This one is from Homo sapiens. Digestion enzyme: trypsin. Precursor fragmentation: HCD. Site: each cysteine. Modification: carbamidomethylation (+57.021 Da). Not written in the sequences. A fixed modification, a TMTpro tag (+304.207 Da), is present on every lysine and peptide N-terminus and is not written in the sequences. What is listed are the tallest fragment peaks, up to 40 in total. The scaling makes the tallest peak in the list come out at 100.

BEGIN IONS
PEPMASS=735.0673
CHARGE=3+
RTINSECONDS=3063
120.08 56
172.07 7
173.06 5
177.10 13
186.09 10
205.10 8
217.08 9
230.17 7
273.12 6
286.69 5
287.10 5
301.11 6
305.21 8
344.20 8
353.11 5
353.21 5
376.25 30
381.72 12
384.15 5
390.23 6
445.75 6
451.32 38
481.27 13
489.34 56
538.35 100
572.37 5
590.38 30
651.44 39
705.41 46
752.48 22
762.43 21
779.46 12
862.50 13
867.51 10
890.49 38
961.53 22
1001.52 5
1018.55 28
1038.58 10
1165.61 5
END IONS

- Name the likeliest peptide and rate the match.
  1) AITDGQAGFGNDTLSK (0.99)

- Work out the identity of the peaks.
  imm. F: 120.08
GN internal: 172.07
DG internal: 173.06
GF-CO internal: 177.10
GQ internal: 186.09
GF internal: 205.10
TD internal: 217.08
GND internal: 287.10
DGQ internal: 301.11
whole tag: 305.21
b1: 376.25
y1: 451.32
b2: 489.34
y2: 538.35
b3-H2O: 572.37
b3: 590.38
y3: 651.44
b4: 705.41
y4: 752.48
b5: 762.43
a6: 862.50
y5: 867.51
b6: 890.49
b7: 961.53
b8-NH3: 1001.52
b8: 1018.55
y7: 1038.58
b9: 1165.61